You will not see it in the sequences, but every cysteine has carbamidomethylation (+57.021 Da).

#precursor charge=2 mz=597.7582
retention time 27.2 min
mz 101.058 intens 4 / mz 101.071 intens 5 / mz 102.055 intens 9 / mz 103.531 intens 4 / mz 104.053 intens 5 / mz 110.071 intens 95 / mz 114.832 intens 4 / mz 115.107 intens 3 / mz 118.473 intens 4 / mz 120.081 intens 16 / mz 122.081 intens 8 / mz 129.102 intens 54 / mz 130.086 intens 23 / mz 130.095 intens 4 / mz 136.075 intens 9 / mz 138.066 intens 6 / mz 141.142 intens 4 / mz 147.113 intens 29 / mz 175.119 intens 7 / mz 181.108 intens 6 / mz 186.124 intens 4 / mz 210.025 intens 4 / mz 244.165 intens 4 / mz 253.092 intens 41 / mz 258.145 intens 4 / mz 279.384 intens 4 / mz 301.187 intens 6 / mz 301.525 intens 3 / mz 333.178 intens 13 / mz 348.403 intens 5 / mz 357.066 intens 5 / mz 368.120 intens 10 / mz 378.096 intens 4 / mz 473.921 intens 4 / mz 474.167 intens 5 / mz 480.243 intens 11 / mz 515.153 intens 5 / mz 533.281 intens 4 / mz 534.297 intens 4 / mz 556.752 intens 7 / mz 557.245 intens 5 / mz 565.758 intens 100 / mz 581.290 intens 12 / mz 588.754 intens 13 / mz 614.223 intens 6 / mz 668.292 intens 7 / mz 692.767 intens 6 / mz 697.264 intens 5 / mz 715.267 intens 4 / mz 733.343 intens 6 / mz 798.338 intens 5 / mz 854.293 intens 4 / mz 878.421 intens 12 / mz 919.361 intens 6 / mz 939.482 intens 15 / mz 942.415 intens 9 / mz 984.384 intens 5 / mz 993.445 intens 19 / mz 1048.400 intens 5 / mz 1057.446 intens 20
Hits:
1. HDDM[Oxidation]VTFGEK, probability 0.99
Chemical formula: C50H75N13O19S | Monoisotopic mass: 1193.5023 Da | Mass error: -0.4 ppm | Intensity explained: 75% | Precursor neutral mass: 1193.502 Da
Ions assigned:
- 147.113: y1
- 333.178: y3
- 480.243: y4
- 581.290: y5
- 942.415: y8
- 1057.446: y9
- 253.092: b2
- 368.120: b3
- 515.153: b4
- 614.223: b5
- 715.267: b6
- 919.361: b8
- 1048.400: b9
- 129.102: y1-H2O
- 130.086: y1-NH3
- 258.145: y2-H2O
- 878.421: y8-CH4SO
- 993.445: y9-CH4SO
- 697.264: b6-H2O
- 798.338: b7-CH4SO
- 565.758: precursor-CH4SO 2+
- 588.754: precursor-H2O 2+
- 378.096: int(DDM[Oxidation])
- 102.055: immonium E
- 104.053: immonium M
- 110.071: immonium H
- 120.081: immonium F

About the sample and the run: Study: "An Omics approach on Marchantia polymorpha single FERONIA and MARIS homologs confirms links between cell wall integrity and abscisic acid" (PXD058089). The sample was obtained from Marchantia polymorpha. Conditions of this sample: run type: fraction series; material: thallus with rhizoids; pooled conditions: Tak-1, Tak-2, Mpfer-1, Mpmri-1; extract: strong cation exchange fractionation; fraction: SCX fraction 6. Protease used: trypsin. Mass spectrometer: Q Exactive Plus. Fragmentation method: HCD.